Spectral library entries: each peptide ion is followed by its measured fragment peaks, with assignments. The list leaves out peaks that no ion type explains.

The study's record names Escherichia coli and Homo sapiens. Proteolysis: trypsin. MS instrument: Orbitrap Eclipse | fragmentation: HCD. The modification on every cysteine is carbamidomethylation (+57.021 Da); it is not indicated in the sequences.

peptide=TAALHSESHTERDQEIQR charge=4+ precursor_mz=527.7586
BEGIN PEAKS
[876.406]=260 y14++
[807.877]=831 y13++
[799.366]=113 y13-NH3++
[764.362]=222 y12++
[699.840]=172 y11++
[669.994]=302 y17+++ 13C
[669.660]=193 y17+++
[645.981]=480 y16+++
[622.302]=114 y15+++
[587.794]=316 y9++
[584.607]=999 y14+++
[523.506]=112 precursor-NH3++++
[484.988]=208 y16++++ 13C
[484.738]=145 y16++++
[467.229]=148 y11+++ 13C
[466.896]=137 y11+++
[322.188]=120 int ALH
[251.150]=182 int LH
[244.129]=196 b3
[175.119]=267 y1
[173.092]=347 b2
[145.097]=648 a2
[110.071]=443 immonium H
END PEAKS
Confidence: 99%

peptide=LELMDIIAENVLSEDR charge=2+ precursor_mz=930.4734
BEGIN PEAKS
[1374.693]=355 y12 13C
[1373.690]=338 y12
[1258.660]=327 y11
[1145.580]=990 y10
[1032.496]=999 y9
[961.461]=365 y8
[832.418]=326 y7
[619.306]=222 y5
[602.284]=374 b5
[506.219]=243 y4
[360.158]=490 int LMD
[356.218]=461 b3
[243.134]=856 b2
[215.139]=544 a2
[175.119]=689 y1
END PEAKS
Confidence: 99%